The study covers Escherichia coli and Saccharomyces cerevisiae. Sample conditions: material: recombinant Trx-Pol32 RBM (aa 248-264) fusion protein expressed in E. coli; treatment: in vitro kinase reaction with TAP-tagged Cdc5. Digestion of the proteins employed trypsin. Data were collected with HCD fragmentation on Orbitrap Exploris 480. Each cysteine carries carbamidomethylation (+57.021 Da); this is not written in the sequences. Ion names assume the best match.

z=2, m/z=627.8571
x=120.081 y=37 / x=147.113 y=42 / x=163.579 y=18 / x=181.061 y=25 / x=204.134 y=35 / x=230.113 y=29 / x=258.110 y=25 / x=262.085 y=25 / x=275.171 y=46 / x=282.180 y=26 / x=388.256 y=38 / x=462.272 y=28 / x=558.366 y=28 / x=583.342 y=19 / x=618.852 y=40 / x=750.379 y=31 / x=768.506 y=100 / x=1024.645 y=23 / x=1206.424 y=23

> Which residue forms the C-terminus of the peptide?
Lysine, i.e. K.

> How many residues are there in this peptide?
A total of 12 residues.

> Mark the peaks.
{"768.51": "y8", "275.17": "y3", "147.11": "y1", "618.85": "p-H2O 2+", "388.26": "y4", "204.13": "y2", "750.38": "b7-H2O", "230.11": "a2", "558.37": "y6", "282.18": "internal PLA", "258.11": "b2"}

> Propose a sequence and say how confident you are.
QEQTPLAVIAGK
How sure: 99%
Other candidates: -

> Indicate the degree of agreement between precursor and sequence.
The calculated m/z is 627.8563, so the error is +1.4 ppm.

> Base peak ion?
m/z 768.506 is due to y8, that is, the last 8 residues (PLAVIAGK), charge 1+.